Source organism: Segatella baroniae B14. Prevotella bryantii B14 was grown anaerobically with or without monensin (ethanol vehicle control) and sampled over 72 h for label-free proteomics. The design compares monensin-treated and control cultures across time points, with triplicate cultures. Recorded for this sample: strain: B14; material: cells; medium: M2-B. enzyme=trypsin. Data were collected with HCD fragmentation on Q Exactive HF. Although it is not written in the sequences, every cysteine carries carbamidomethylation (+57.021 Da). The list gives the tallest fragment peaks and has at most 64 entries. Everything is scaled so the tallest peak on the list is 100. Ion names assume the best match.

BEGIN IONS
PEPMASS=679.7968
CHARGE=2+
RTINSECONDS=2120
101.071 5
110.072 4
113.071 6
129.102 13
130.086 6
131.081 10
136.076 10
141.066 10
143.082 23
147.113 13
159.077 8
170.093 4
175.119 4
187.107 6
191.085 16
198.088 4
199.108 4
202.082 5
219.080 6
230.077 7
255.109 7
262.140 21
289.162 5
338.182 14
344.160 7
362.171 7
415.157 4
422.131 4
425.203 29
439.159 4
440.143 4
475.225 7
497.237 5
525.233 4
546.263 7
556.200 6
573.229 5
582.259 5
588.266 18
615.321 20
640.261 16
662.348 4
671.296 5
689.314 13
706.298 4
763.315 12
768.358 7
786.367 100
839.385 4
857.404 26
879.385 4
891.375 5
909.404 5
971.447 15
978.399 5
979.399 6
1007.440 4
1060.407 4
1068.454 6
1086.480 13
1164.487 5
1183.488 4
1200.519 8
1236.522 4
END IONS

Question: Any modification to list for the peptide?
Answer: Affirmative: formylation on S4.

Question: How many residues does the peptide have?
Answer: 12 amino acid residues.

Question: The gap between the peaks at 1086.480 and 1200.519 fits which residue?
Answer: Observed 114.039, residue mass 114.043, matched to asparagine (N).

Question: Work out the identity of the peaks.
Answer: 147.113: y1, 262.140: y2, 425.203: y3, 588.266: y4, 689.314: y5, 786.367: y6, 857.404: y7, 971.447: y8, 1086.480: y9, 1200.519: y10, 159.077: b2, 573.229: b6, 129.102: y1-H2O, 130.086: y1-NH3, 768.358: y6-H2O, 1068.454: y9-H2O, 1183.488: y10-NH3, 141.066: b2-H2O, 255.109: b3-H2O, 556.200: b6-NH3, 131.081: a2, 199.108: int. PT, 202.082: int. NS[+27.9949]-CO, 230.077: int. NS[+27.9949], 344.160: int. PTY-H2O, 362.171: int. PTY, 415.157: int. NS[+27.9949]NA, 525.233: int. PTYY, 640.261: int. PTYYD, 136.076: immonium Y

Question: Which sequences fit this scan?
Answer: GTNS[+27.9949]NAPTYYDK
Estimated confidence: highly likely, 90%
Could also be: none close

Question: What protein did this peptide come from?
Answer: Putative lipoprotein (PBR_1847, D8DUU4), residues 353 to 364.

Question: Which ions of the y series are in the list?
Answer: y1, y2, y3, y4, y5, y6, y7, y8, y9 and y10.

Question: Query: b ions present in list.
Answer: b2 and b6.